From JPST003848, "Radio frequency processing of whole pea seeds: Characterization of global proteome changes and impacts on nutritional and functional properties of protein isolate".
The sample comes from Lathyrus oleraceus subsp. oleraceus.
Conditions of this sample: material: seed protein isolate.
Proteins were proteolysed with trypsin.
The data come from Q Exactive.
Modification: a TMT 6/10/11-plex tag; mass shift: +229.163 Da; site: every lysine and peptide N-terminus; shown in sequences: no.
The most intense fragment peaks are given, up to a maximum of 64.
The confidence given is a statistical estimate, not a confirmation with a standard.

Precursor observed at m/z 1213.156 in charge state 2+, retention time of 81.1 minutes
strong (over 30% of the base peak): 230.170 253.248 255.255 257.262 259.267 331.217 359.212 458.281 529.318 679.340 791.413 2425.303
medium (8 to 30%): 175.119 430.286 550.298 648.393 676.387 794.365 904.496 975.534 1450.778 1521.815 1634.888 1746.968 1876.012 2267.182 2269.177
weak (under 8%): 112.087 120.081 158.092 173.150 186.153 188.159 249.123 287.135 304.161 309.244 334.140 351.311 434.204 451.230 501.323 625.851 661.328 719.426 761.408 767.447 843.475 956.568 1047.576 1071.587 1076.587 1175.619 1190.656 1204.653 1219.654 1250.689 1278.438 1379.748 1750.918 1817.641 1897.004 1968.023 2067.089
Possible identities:
#1 EVAFDIAAEKVDEVFER 0.99
Intensity explained: 66%
Bond coverage: 15 of 16
Organism: Pisum sativum
Measured neutral mass: 2424.297 Da
Order not shown by the fragments: K10-V11
Annotation: R-NH3 immonium (112.087); F immonium (120.081); y1-NH3 (158.092); y1 (175.119); tag ion (230.170); y2-NH3 (287.135); y2 (304.161); a1 (331.217); AFD internal (334.140); b1 (359.212); a2 (430.286); y3-NH3 (434.204); y3 (451.230); b2 (458.281); a3 (501.323); b3 (529.318); y4 (550.298); y8(2+) (625.851); a4 (648.393); y5-H2O (661.328); b4 (676.387); y5 (679.340); y11(2+) (761.408); b5 (791.413); y6 (794.365); b6 (904.496); b7 (975.534); b9 (1175.619); y8 (1250.689); y9 (1379.748); y10 (1450.778); y11 (1521.815); y12 (1634.888); b12 (1746.968); b13 (1876.012); y14 (1897.004); y15 (1968.023); y16 (2067.089); p (2425.303)